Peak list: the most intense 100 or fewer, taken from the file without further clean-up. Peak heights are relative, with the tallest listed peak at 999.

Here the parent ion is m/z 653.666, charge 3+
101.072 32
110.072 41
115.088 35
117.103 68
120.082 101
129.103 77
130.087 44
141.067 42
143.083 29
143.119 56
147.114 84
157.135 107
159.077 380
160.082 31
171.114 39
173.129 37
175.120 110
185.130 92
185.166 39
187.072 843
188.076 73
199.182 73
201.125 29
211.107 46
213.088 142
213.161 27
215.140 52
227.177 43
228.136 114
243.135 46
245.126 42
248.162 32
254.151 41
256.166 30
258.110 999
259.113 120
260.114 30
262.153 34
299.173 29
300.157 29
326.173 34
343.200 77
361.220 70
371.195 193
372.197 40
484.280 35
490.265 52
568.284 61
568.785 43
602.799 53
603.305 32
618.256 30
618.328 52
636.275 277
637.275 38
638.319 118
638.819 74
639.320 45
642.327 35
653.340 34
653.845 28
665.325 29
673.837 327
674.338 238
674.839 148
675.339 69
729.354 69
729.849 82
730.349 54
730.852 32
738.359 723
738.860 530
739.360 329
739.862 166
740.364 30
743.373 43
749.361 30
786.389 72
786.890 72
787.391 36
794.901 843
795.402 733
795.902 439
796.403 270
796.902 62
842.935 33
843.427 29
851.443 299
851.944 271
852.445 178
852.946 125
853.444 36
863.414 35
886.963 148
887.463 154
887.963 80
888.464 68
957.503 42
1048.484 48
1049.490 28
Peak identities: y1 175.12 | y2 262.15 | y3 361.22 | y4 490.27 | y5 618.33 | y6 749.36 | y7 863.41 | y9 1048.48 | y10^2+ 602.80 | y11^2+ 638.32 | y12^2+ 673.84 | y13^2+ 738.36 | y14^2+ 794.90 | y15^2+ 851.44 | y16^2+ 886.96 | b2 187.07 | b3 258.11 | b4 371.20 | b5 484.28 | y2-NH3 245.13 | y12-NH3^2+ 665.33 | y13-H2O^2+ 729.35 | y13-NH3^2+ 729.85 | y14-NH3^2+ 786.39 | y15-NH3^2+ 842.94 | a2 159.08 | a4 343.20 | int. AA-CO 115.09 | int. AA 143.08 | int. AL-CO 157.14 | int. AL 185.13 | int. LL-CO 199.18 | int. LE-CO 215.14 | int. LL 227.18 | int. LE 243.14 | int. AAL 256.17 | imm Q 101.07 | a2 isotope 160.08 | b2 isotope 188.08 | b3 isotope 259.11 | b3 2nd isotope 260.11 | b4 isotope 372.20 | y10^2+ isotope 603.31 | y11^2+ isotope 638.82 | y11^2+ 2nd isotope 639.32 | y12^2+ isotope 674.34 | y12^2+ 2nd isotope 674.84 | y12^2+ 3rd isotope 675.34 | y13-NH3^2+ isotope 730.35 | y13-NH3^2+ 2nd isotope 730.85 | y13^2+ isotope 738.86 | y13^2+ 2nd isotope 739.36 | y13^2+ 3rd isotope 739.86 | y14-NH3^2+ isotope 786.89 | y14-NH3^2+ 2nd isotope 787.39 | y14^2+ isotope 795.40 | y14^2+ 2nd isotope 795.90 | y14^2+ 3rd isotope 796.40 | y15^2+ isotope 851.94 | y15^2+ 2nd isotope 852.45 | y15^2+ 3rd isotope 852.95 | y16^2+ isotope 887.46 | y16^2+ 2nd isotope 887.96 | y16^2+ 3rd isotope 888.46 | y9 isotope 1049.49
ID: DAALLEAARANNMQEVSR
Probability: 0.99
Alternatives: n/a
Modified residues: none
Calculated mass: 1957.9640 Da
Intensity explained: 85%
Cleavages seen: 15 of 17
Source protein: Mitochondrial disaggregase (CLPB, Q9H078)
Organism: Homo sapiens
Neutral mass: 1957.976 Da

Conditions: The biological material was derived from Homo sapiens. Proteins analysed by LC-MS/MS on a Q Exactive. Sample conditions: method: Q Exactive, LC-MS/MS. Proteins were subjected to digestion with trypsin. Fragmentation type: HCD.